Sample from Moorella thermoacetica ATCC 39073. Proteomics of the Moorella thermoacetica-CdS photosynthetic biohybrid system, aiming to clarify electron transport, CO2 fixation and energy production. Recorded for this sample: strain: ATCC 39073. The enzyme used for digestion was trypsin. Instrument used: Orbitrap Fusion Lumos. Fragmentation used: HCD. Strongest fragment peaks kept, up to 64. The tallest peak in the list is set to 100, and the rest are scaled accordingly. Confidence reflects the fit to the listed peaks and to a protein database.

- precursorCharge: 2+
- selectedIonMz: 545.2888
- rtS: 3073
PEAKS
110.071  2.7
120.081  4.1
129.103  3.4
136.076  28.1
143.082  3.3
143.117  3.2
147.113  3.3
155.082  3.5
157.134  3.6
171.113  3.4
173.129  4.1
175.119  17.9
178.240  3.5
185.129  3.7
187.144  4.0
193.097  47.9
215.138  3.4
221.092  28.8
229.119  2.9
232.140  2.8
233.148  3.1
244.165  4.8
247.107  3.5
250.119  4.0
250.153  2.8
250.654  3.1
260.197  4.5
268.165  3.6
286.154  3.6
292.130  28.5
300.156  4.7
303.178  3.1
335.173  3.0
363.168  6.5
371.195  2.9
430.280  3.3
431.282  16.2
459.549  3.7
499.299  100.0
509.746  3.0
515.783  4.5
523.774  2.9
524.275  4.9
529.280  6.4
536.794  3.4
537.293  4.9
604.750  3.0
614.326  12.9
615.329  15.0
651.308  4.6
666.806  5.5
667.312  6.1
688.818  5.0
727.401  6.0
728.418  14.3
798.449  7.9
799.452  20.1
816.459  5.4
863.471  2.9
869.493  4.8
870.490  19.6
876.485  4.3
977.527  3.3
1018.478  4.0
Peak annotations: 175.119 y1+, 232.140 y2+, 499.299 y5+, 250.153 y5++, 614.326 y6+, 798.449 y8+, 869.493 y9+, 221.092 b2+, 292.130 b3+, 363.168 b4+, 193.097 a2+, 335.173 a4+, 143.082 int(AA), 143.117 int(GL-CO), 155.082 int(PG), 157.134 int(AL-CO), 171.113 int(GL), 185.129 int(AL), 229.119 int(LD), 268.165 int(PGL), 300.156 int(ALD), 371.195 int(AALD), 136.076 immonium Y
Shortlist:
1) GYAALDPGLGR 0.99
Modifications: none | Precursor mass error: +1.5 ppm | Intensity explained: 59% | Cleavages seen: 7 of 10 | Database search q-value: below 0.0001 | Residues the ladder does not order: G1-Y2, P7-L9